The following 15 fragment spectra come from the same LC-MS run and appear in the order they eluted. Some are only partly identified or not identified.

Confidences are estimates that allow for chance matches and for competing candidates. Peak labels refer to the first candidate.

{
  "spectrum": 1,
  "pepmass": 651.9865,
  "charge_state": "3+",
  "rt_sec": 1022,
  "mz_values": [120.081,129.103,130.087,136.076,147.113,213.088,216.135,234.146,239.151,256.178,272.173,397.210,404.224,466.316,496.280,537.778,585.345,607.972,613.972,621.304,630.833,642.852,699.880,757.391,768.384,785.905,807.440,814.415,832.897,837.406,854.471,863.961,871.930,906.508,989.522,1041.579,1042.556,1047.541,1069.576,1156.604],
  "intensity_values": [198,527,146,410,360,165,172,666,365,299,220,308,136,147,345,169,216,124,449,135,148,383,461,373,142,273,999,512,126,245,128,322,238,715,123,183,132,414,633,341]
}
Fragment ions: 585.345: y11++; 642.852: y12++ +D; 699.880: y14++ +GG; 757.391: y15++ +N[Deamidated]; 785.905: y16++ +G; 814.415: y17++ +G; 871.930: y18++ +D; 613.972: y19+++ +P
Rank 1: GGPDGGN[Deamidated]GGDGGSVILRPTNR 90%
Theoretical neutral mass: 1952.9300 Da

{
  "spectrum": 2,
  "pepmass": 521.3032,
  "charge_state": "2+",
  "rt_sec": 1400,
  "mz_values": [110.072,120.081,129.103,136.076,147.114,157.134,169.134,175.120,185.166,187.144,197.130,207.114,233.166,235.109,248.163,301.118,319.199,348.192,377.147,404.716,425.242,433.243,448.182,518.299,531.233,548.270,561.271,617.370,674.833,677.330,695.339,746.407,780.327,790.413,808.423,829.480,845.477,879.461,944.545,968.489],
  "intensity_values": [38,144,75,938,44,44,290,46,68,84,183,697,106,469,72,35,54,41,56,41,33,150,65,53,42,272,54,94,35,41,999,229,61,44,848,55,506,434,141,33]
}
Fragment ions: 175.120: y1 +R; 518.299: y4 +ELT; 617.370: y5 +V; 746.407: y6 +E; 845.477: y7 +V; 944.545: y8 +V; 197.130: b2 +PV; 425.242: b4 +VE; 169.134: a2
Rank 1: PVVEVELTR 99%
Theoretical neutral mass: 1040.5866 Da

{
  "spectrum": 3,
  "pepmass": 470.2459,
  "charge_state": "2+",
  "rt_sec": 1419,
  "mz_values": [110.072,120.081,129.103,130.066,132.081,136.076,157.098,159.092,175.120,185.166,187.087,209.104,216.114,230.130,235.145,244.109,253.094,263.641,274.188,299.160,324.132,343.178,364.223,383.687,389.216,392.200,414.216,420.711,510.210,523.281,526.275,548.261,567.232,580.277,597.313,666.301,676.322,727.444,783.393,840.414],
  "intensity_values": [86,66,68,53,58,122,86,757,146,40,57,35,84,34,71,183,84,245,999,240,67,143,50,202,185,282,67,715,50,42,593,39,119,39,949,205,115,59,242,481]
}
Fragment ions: 175.120: y1 +R; 274.188: y2 +V; 389.216: y3 +D; 526.275: y4 +H; 263.641: y4++; 597.313: y5 +A; 299.160: y5++; 783.393: y6 +W; 392.200: y6++; 840.414: y7 +G; 420.711: y7++; 157.098: b2 +VG; 343.178: b3 +W; 414.216: b4 +A; 666.301: b6 +HD; 383.687: y6-NH3++; 129.103: a2; 209.104: internal-AH; 216.114: internal-GW-CO; 244.109: internal-GW; 253.094: internal-HD; 324.132: internal-AHD; 510.210: internal-WAHD; 110.072: imm H; 159.092: imm W
Rank 1: VGWAHDVR 99%
Theoretical neutral mass: 938.4722 Da

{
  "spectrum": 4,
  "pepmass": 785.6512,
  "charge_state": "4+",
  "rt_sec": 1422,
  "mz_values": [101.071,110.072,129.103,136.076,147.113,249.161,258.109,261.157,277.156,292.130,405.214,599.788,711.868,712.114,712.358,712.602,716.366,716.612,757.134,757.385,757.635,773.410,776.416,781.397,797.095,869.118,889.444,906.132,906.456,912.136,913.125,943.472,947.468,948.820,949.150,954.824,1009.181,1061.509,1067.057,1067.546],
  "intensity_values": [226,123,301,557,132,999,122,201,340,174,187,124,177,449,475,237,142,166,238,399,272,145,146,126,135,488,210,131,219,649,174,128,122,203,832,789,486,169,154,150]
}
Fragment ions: 147.113: y1 +K; 261.157: y2 +N; 947.468: y8; 1061.509: y9 +N; 599.788: y10++ +H; 889.444: y15++; 1067.057: y19++; 773.410: y21+++ +GK; 797.095: y22+++ +A; 869.118: y24+++ +SE; 912.136: y25+++ +E; 954.824: y26+++ +Q; 716.366: y26++++; 1009.181: y27+++ +Y; 757.134: y27++++; 277.156: b2 +IY; 405.214: b3 +Q; 129.103: y1-H2O; 249.161: a2; 258.109: internal-QE; 292.130: internal-YQ; 101.071: imm Q; 110.072: imm H; 136.076: imm Y; 716.612: y26++++ isotope; 757.385: y27++++ isotope; 757.635: y27++++ 2nd isotope
Rank 1: IYQESEAGKAGVKHLESLHNDMQAQLNK via the M+1 peak 90%
Theoretical neutral mass: 3137.5564 Da

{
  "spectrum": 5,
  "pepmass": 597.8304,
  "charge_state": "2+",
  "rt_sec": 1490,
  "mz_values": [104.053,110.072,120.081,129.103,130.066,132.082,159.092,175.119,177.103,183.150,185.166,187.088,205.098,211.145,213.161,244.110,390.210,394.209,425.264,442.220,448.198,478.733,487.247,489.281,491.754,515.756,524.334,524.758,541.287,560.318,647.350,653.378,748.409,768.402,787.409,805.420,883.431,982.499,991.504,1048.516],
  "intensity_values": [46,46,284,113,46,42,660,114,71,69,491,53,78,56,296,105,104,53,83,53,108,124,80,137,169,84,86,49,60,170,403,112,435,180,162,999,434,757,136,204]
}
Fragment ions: 175.119: y1 +R; 425.264: y3 +HI; 524.334: y4 +V; 653.378: y5 +E; 768.402: y6 +D; 883.431: y7 +D; 442.220: y7++; 982.499: y8 +V; 491.754: y8++; 541.287: y9++ +V; 213.161: b2 +LV; 185.166: a2; 110.072: imm H
Rank 1: LVVDDEVHIR 99%
Theoretical neutral mass: 1193.6404 Da

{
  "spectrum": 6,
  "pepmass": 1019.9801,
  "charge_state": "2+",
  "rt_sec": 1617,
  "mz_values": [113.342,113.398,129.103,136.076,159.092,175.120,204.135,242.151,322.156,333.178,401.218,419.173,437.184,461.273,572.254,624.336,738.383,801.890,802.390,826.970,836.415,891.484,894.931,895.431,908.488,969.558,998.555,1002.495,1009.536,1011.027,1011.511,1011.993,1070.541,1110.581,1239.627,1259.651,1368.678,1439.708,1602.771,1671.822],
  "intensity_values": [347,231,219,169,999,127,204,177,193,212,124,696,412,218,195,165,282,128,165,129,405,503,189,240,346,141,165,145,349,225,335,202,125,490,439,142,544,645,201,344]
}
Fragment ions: none
Rank 1: unknown

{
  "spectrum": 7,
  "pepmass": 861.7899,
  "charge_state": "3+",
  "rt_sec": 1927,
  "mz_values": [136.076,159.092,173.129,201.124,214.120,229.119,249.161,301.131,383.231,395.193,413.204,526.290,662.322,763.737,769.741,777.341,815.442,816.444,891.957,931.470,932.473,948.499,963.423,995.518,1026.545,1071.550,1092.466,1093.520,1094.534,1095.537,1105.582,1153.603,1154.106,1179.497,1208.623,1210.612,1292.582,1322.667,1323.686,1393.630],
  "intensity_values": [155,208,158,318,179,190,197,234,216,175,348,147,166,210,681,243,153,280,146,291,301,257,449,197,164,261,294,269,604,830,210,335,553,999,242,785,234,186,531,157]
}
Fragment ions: 891.957: y14++; 948.499: y15++ +I; 1026.545: y17++ +GV; 1105.582: y19++ +GT; 1154.106: y20++ +P; 769.741: y20+++; 816.444: b15++; 1210.612: b21-NH3++; 249.161: a2; 136.076: imm Y
Rank 1: LYPGTGVIEIN[Deamidated]GRPYEEFFPRK 35%

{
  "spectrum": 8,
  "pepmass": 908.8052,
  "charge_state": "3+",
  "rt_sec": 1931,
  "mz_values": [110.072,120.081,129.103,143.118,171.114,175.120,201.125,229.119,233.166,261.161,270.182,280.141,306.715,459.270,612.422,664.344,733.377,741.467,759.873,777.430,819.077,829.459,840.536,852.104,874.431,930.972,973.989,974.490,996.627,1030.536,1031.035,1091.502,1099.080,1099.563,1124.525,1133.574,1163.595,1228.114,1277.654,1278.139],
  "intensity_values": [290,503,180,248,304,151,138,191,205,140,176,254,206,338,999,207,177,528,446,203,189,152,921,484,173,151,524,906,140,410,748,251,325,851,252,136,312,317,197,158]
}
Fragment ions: 175.120: y1 +R; 459.270: y5; 829.459: y9; 759.873: y15++; 973.989: y19++; 1030.536: y20++ +L; 171.114: b2 +AV; 270.182: b3 +V; 664.344: b6 +EQH; 777.430: b7 +L; 974.490: b18-H2O++; 143.118: a2; 110.072: imm H; 1031.035: y20++ isotope
Rank 1: AVVEQHLSLLDMSAREDAALDAAAAR via the M+1 peak 90%
Theoretical neutral mass: 2722.3708 Da

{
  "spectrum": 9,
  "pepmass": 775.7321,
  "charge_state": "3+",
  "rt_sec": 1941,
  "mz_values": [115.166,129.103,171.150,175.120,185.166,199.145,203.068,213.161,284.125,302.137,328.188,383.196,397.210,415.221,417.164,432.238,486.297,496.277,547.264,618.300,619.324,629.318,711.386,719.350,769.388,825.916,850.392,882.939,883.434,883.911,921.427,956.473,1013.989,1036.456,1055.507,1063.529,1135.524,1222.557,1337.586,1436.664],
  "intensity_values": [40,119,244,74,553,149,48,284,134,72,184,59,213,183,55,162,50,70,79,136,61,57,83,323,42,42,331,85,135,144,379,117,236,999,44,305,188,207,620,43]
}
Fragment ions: 175.120: y1 +R; 619.324: y10++; 711.386: y12++ +AL; 825.916: y14++ +ND; 882.939: y15++ +N; 956.473: y16++ +F; 1013.989: y17++ +D; 1063.529: y18++ +V; 199.145: b2 +VV; 171.150: a2; 769.388: p-H2O+++; 883.434: y15++ isotope
Rank 1: VVVDFNNDALYFSREPVPSR via the M+1 peak 90%
Theoretical neutral mass: 2323.1597 Da

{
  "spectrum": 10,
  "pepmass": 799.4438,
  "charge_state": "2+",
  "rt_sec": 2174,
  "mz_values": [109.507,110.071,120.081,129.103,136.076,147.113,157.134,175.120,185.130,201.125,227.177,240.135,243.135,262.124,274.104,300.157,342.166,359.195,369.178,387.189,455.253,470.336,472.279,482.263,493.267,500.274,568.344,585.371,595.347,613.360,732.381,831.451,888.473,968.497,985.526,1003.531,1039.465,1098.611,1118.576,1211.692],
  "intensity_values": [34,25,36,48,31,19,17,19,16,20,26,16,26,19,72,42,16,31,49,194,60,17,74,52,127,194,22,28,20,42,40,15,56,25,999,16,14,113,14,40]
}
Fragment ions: 175.120: y1 +R; 732.381: y6; 831.451: y7 +V; 888.473: y8 +G; 985.526: y9 +P; 493.267: y9++; 1098.611: y10 +L; 1211.692: y11 +L; 201.125: b2 +IS; 387.189: b4 +GE; 500.274: b5 +L; 613.360: b6 +L; 968.497: y9-NH3; 240.135: b3-H2O; 369.178: b4-H2O; 482.263: b5-H2O; 595.347: b6-H2O; 359.195: a4; 472.279: a5; 227.177: internal-LL; 243.135: internal-EL; 274.104: internal-SGE; 300.157: internal-GEL; 110.071: imm H; 120.081: imm F
Rank 1: ISGELLPGVFH[Oxidation]VSAR 70%

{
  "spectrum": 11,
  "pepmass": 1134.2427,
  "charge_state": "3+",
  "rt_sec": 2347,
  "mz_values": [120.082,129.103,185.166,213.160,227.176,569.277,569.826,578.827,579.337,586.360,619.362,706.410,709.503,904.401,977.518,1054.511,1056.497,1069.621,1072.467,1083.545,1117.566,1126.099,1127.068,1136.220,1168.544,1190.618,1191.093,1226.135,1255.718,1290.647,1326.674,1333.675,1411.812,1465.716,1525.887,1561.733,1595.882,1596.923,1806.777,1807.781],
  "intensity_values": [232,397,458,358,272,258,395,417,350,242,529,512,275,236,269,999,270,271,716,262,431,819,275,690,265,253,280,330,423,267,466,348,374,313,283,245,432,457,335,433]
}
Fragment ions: 569.277: y4; 1054.511: y9; 1168.544: y10 +N; 227.176: b2 +LL; 1069.621: b10; 578.827: b11++ +S; 1255.718: b12 +V; 1411.812: b14 +VG; 706.410: b14++; 129.103: y1-H2O; 569.826: b11-H2O++; 619.362: b12-H2O++; 120.082: imm F
Rank 1: LLAYGRPNAISVVGIAPAGTM[Oxidation]YNPGPSFYMQK via the M+1 peak 55%; or LLAYGRPNAISVVGIAPAGTM[Oxidation]YN[Deamidated]PGPSFYMQK 25%; or LLAYGRPNAISVVGIAP[Oxidation]AGTMYNPGPSFYMQK via the M+1 peak 5%

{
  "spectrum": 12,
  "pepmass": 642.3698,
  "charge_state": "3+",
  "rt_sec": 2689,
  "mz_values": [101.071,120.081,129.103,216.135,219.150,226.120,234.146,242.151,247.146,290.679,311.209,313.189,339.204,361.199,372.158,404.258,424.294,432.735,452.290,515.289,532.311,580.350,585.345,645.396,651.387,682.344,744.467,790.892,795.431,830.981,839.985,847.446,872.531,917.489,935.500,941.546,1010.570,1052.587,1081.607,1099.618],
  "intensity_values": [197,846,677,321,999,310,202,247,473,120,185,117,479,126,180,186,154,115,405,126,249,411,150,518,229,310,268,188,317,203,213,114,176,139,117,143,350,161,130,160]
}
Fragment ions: 234.146: y2 +SK; 404.258: y4 +AV; 532.311: y5 +Q; 645.396: y6 +L; 744.467: y7 +V; 872.531: y9 +GA; 941.546: y10 +S[Dehydrated]; 1099.618: y12 +AS; 839.985: y18++; 247.146: b2 +VF; 585.345: b6; 129.103: y1-H2O; 216.135: y2-H2O; 515.289: y5-NH3; 1010.570: y11-H2O; 1081.607: y12-H2O; 830.981: y18-H2O++; 219.150: a2; 226.120: internal-PGA; 242.151: internal-LQ; 313.189: internal-LQA; 339.204: internal-PGAL; 452.290: internal-PGALL; 580.350: internal-PGALLQ; 101.071: imm Q; 120.081: imm F
Rank 1: VFPGALLQASS[Dehydrated]GAVLQAVSK 80%; or VFPGALLQAS[Dehydrated]SGAVLQAVSK 10%
Same sequence; the site is what is uncertain.

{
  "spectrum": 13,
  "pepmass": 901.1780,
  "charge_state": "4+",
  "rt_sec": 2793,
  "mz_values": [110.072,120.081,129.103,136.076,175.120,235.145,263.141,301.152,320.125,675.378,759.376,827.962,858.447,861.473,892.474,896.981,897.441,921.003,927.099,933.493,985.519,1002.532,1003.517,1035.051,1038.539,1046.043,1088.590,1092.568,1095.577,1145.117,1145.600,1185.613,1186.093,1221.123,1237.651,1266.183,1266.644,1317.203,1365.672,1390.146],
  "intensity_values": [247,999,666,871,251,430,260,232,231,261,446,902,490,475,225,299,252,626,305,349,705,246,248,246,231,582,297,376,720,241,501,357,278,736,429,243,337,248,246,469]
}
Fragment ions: 175.120: y1 +R; 933.493: y8; 1365.672: y12; 129.103: a2; 301.152: internal-KN[Deamidated]G; 320.125: internal-GFD; 120.081: imm F; 136.076: imm Y
Rank 1: VGFDAGYLPFEM[Oxidation]TDKN[Deamidated]GNYVGFDIDIAKEMAR via the M+1 peak 30%; or VGFDAGYLPFEM[Oxidation]TDKNGN[Deamidated]YVGFDIDIAKEMAR via the M+1 peak 5%

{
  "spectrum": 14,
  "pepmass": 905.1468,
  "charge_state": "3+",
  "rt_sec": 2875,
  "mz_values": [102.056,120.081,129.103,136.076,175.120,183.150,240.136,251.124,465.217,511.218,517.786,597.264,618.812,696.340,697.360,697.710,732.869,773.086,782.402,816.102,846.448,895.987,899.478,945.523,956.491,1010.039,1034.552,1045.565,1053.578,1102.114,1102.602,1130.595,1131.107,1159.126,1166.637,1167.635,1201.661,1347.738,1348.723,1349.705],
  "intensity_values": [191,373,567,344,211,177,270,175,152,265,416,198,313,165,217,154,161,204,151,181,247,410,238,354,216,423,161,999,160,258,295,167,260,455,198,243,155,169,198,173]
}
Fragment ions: 175.120: y1 +R; 1034.552: y9; 517.786: y9++; 618.812: y11++ +SD; 732.869: y13++ +LD; 782.402: y14++ +V; 846.448: y15++ +K; 895.987: y16++ +V; 945.523: y17++ +V; 1010.039: y18++ +E; 1045.565: y19++ +A; 1102.114: y20++ +L; 1130.595: y21++ +G; 1159.126: y22++ +G; 816.102: y23+++ +E; 511.218: b6; 240.136: a3; 899.478: p-NH3+++; 102.056: imm E; 120.081: imm F; 1131.107: y21++ isotope
Rank 1: N[Ammonia-loss]GLEGGLAEVVKVLDSDGRPTPFFGR 70%

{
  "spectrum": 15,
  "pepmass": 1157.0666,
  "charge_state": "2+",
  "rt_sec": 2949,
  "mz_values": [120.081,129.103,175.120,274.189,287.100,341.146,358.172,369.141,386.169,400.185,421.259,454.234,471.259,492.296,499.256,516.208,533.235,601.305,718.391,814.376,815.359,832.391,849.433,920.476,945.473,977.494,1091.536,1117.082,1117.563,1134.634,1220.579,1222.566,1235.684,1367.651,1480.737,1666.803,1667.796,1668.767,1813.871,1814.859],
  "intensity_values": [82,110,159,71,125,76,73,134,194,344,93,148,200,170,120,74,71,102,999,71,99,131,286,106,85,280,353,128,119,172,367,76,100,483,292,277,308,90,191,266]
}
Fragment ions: 175.120: y1 +R; 274.189: y2 +V; 421.259: y3 +F; 492.296: y4 +A; 718.391: y6 +PE; 849.433: y7 +M; 920.476: y8 +A; 977.494: y9 +G; 1091.536: y10 +N; 1220.579: y11 +E; 1367.651: y12 +F; 1480.737: y13 +L; 1666.803: y15 +GE; 1813.871: y16 +F; 400.185: b4; 499.256: b5 +V; 832.391: b8 +FGE; 945.473: b9 +L; 814.376: b8-H2O; 815.359: b8-NH3; 471.259: a5; 287.100: internal-GND; 386.169: internal-GNDV; 120.081: imm F; 1667.796: y15 isotope
Rank 1: IGNDVFGELFENGAMPEAFVR via the M+1 peak 99%
Theoretical neutral mass: 2311.0943 Da

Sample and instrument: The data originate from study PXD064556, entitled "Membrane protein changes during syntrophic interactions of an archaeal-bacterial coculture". Species in the dataset: Nitratidesulfovibrio vulgaris str. Hildenborough and Methanococcus maripaludis S2. The sample: material: whole cells; medium: CCMA medium, anaerobic, 37 °C; time: stationary phase. Protease for the digest: trypsin. Tandem mass spectra were obtained on Orbitrap Exploris 480 by means of HCD fragmentation.